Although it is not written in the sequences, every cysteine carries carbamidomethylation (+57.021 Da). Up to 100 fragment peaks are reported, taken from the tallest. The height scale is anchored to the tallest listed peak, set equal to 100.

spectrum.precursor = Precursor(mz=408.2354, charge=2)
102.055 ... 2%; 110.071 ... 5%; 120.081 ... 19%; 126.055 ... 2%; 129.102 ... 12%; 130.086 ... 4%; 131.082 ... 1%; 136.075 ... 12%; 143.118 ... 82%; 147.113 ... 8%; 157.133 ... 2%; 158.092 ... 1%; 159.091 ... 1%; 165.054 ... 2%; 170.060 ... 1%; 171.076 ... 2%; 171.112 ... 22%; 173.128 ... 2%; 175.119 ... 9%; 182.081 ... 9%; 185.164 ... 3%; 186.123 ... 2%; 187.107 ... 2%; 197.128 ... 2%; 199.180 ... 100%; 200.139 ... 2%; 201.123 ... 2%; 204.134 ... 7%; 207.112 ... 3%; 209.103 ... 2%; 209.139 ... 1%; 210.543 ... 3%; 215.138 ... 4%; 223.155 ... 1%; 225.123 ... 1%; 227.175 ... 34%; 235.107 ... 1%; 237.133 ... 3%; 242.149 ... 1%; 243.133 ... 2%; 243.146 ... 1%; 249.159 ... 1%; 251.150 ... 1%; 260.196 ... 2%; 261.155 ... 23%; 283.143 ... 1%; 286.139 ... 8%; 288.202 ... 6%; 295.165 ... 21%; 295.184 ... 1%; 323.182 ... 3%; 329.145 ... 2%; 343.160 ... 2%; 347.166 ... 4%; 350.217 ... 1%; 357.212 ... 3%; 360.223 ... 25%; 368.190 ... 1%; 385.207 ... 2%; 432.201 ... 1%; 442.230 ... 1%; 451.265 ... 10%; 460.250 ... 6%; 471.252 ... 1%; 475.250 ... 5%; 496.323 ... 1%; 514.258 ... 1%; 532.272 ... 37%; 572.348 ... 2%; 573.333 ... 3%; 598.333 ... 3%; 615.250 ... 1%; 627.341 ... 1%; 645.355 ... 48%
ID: GILGDVGGK (confidence 0.99)
Intensity explained: 71%
Cleavages seen: 7 of 8
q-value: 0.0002
From protein: Tauropine dehydrogenase-like isoform X2 (LOC116298751, A0A6P8ID20)
Neutral mass: 814.456 Da
Order not shown by the fragments: G1-I2
Marked peaks: 129.102 (y1-18); 130.086 (y1-17); 143.118 (a2); 147.113 (y1); 171.112 (b2); 186.123 (y2-18); 187.107 (y2-17); 199.180 (int. IL-28); 204.134 (y2); 227.175 (int. IL); 243.146 (y3-18); 261.155 (y3); 286.139 (int. LGD); 323.182 (y7(2+)); 329.145 (int. GDVG); 360.223 (y4); 385.207 (int. LGDV); 475.250 (y5); 514.258 (y6-18); 532.272 (y6); 627.341 (y7-18); 645.355 (y7)

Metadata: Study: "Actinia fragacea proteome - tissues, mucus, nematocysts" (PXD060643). Sample origin: Actinia fragacea. Sample conditions: material: nematocysts; extract: SDT buffer protein extract, trypsin digest. Cleavage enzyme: trypsin. Spectrometer: Q Exactive HF.